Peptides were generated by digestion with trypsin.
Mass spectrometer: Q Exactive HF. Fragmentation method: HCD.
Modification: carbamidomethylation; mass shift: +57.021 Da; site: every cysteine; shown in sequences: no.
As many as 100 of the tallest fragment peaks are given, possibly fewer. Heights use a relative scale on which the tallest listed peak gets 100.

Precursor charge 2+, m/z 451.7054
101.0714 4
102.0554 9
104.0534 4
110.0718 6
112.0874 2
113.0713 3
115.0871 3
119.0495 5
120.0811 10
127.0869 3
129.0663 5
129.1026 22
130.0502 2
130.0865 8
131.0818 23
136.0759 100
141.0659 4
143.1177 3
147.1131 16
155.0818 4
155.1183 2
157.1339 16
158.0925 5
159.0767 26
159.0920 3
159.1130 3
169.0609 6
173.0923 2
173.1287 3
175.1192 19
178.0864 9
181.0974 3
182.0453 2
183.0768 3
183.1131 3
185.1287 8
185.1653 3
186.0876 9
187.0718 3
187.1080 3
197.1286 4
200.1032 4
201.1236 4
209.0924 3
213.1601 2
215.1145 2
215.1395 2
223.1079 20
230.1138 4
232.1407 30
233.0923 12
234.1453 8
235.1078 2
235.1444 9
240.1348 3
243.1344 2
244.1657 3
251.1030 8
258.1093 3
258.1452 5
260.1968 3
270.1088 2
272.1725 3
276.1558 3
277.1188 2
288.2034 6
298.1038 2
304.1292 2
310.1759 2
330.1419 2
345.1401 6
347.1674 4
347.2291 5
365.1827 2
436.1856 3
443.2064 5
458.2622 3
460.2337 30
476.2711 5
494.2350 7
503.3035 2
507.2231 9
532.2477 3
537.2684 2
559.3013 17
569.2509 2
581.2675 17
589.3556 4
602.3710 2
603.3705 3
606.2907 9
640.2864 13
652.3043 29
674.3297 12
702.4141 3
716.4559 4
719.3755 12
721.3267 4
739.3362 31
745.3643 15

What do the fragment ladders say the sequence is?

The precursor's neutral mass is 901.396 Da, given m/z 451.7054 and charge 2+.

The y series goes from the C-terminus, and its starting value is water plus a proton (19.018):
y1 175.1192: +156.1014 = R
y2 232.1407: +57.0215 = G
y3 347.1674: +115.0267 = D
y4 494.2350: +147.0676 = F
y5 581.2675: +87.0325 = S
y6 652.3043: +71.0368 = A
y7 739.3362: +87.0319 = S
From the end of the y ladder to the whole peptide (MH+): 163.07 = Y

Peptide match YSASFDGR; calc. mass 901.393 Da.

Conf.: 99%
Fragment matches: {"imm. R-NH3": 112.0874, "imm. F": 120.0811, "imm. Y": 136.0759, "y1-NH3": 158.0925, "y1": 175.1192, "y2-NH3": 215.1145, "a2": 223.1079, "y2": 232.1407, "b2-H2O": 233.0923, "b2": 251.1030, "b3-H2O": 304.1292, "y3-NH3": 330.1419, "y3": 347.1674, "y4": 494.2350, "y5": 581.2675, "y6": 652.3043, "y7-H2O": 721.3267, "y7": 739.3362}